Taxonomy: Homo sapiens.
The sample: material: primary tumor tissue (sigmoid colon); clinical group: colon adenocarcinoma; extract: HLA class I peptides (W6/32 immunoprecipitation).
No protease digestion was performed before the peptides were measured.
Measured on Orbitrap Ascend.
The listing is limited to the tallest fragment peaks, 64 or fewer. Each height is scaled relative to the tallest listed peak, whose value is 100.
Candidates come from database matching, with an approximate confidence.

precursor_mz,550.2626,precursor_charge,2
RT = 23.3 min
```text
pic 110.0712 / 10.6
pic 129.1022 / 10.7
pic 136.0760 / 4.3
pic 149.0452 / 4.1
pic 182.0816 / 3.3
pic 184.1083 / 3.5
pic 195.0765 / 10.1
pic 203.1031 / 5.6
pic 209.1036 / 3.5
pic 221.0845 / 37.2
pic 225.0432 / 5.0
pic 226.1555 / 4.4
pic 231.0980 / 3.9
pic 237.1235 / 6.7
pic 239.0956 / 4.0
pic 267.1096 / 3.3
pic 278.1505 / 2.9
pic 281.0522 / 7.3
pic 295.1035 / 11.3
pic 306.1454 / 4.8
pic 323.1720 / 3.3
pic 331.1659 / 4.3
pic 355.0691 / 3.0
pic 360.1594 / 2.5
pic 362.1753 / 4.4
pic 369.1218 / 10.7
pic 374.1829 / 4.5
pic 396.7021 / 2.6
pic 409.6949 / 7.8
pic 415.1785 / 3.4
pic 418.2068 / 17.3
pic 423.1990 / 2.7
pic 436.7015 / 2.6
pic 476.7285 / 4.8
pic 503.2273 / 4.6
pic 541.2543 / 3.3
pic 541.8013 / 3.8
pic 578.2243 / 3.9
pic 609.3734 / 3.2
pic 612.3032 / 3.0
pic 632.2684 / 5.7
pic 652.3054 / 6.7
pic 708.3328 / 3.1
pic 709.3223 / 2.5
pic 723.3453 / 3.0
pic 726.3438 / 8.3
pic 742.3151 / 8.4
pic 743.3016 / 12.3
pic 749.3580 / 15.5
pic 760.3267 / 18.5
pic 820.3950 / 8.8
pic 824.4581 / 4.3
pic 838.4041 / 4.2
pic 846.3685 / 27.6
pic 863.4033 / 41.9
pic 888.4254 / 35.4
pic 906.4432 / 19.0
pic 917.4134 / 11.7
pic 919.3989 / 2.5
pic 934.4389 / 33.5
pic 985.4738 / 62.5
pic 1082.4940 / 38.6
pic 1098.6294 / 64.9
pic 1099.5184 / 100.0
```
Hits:
#1 NPKQEEHAF, near certain, 99%
Modified residues: none
Chemical formula: C48H70N14O16
Mass error: +1.1 ppm
Intensity explained: 60%
Cleavages seen: 8 of 8
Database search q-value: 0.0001
Species: Homo sapiens
Annotation:
237.1235,y_2
374.1829,y_3
503.2273,y_4
632.2684,y_5
760.3267,y_6
888.4254,y_7
985.4738,y_8
726.3438,b_6
863.4033,b_7
934.4389,b_8
742.3151,y_6-H2O
743.3016,y_6-NH3
195.0765,b_2-NH3
323.1720,b_3-NH3
708.3328,b_6-H2O
709.3223,b_6-NH3
846.3685,b_7-NH3
423.1990,b_7-H2O++
917.4134,b_8-NH3
184.1083,a_2
906.4432,a_8
541.2543,prec-H2O++
1099.5184,prec
209.1036,HA internal
226.1555,PK internal
267.1096,EH internal
612.3032,PKQEE internal
749.3580,PKQEEH internal
110.0712,Imm-H